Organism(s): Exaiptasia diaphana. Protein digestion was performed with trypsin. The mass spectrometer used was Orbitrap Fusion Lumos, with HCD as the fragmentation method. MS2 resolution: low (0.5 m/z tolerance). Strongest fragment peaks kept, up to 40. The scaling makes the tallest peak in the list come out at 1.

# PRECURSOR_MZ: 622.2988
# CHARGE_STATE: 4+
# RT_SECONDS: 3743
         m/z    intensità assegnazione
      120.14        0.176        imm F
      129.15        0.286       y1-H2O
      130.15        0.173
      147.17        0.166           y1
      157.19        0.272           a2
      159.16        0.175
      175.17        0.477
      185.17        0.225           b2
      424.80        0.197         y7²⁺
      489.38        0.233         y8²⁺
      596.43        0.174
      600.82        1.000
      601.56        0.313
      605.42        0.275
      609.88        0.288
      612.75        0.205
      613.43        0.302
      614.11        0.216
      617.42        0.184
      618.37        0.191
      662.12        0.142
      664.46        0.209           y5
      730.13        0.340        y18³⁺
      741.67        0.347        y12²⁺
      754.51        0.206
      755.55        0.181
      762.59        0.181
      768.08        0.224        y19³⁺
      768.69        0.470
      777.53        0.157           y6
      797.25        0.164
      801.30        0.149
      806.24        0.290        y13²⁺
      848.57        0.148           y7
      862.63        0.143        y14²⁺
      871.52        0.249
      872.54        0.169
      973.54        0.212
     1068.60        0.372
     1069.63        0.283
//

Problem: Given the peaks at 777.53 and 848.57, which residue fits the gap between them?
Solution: Spacing 71.04 -> alanine (A), residue mass 71.04.

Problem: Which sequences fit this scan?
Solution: SPDGDKYIEC[Carbamidomethyl]TENEAIKELFK
Posterior probability: 99%

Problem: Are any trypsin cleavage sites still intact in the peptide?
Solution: missed=2; after K6 and K17.

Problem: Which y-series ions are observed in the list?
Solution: y1, y5, y6, y7, y8, y12, y13, y14, y18 and y19.

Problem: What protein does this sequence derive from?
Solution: Myotrophin (A0A913YBT8), residues 97 to 117.

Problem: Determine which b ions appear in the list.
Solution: b2.